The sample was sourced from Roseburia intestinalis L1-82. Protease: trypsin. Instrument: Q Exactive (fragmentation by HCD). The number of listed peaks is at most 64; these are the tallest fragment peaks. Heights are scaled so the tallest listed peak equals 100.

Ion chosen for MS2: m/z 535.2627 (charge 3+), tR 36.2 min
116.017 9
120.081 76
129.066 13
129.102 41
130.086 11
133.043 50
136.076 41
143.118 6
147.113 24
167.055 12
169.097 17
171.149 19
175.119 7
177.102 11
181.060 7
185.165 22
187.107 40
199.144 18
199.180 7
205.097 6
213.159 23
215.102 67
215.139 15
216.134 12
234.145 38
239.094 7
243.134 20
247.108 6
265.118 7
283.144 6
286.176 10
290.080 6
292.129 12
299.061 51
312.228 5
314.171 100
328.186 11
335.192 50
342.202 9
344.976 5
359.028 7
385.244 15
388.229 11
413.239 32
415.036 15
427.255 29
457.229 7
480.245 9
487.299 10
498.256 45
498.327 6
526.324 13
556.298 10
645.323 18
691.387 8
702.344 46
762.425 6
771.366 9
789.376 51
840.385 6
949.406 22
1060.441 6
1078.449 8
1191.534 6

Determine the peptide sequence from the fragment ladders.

The neutral mass of the precursor (m/z 535.2627, 3+) is 1602.766 Da.

y-ion series, C-terminus onward, starting at 19.018 (water plus a proton):
y1 147.113: +128.095 = K
y2 234.145: +87.032 = S
y3 335.192: +101.047 = T
y4 498.256: +163.064 = Y
y5 645.323: +147.067 = F
y6 702.344: +57.021 = G
y7 789.376: +87.032 = S
y8 949.406: +160.030 = C(+57.02)
y9 1078.449: +129.043 = E
y10 1191.534: +113.085 = L/I
The gap from the last y ion to the whole peptide (MH+) is 412.24, which corresponds to an unresolved gap

b ladder (N-terminus first), start = proton (1.007):
b2 215.102: +214.095 = a gap, perhaps D + V
b3 314.171: +99.069 = V
b4 413.239: +99.068 = V
b5 526.324: +113.085 = L/I

Combined: [gap 214.095]VVLEC[Carbamidomethyl]SGFYTSK. These steps give only the mass of each gap. Read L as L or I.

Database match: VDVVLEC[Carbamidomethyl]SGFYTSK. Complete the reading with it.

VD accounts for the 214.095 gap (calc. 214.095).
The peptide's calculated mass is 1602.760 Da.

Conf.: 99%
Fragment annotation: {"b3": 314.171, "immonium F": 120.081, "b2": 215.102, "y7": 789.376, "y3": 335.192, "immonium C(cam)": 133.043, "y6": 702.344, "y4": 498.256, "y1-H2O": 129.102, "immonium Y": 136.076, "a2": 187.107, "y2": 234.145, "b4": 413.239, "internal-DVVL": 427.255, "y1": 147.113, "internal-VL": 213.159, "internal-VL-CO": 185.165, "y8": 949.406, "internal-LE": 243.134, "internal-VV-CO": 171.149, "y5": 645.323, "internal-VV": 199.144, "internal-LE-CO": 215.139, "a4": 385.244, "b5": 526.324, "internal-SGF": 292.129, "y2-H2O": 216.134, "y1-NH3": 130.086, "internal-GF-CO": 177.102, "a3": 286.176, "internal-VLE": 342.202, "y4-H2O": 480.245, "y7-H2O": 771.366, "y9": 1078.449, "internal-YT": 265.118, "a5": 498.327, "internal-YT-H2O": 247.108, "internal-EC[Carbamidomethyl]": 290.080, "y10": 1191.534, "internal-GF": 205.097, "y9-H2O": 1060.441, "internal-VVL": 312.228}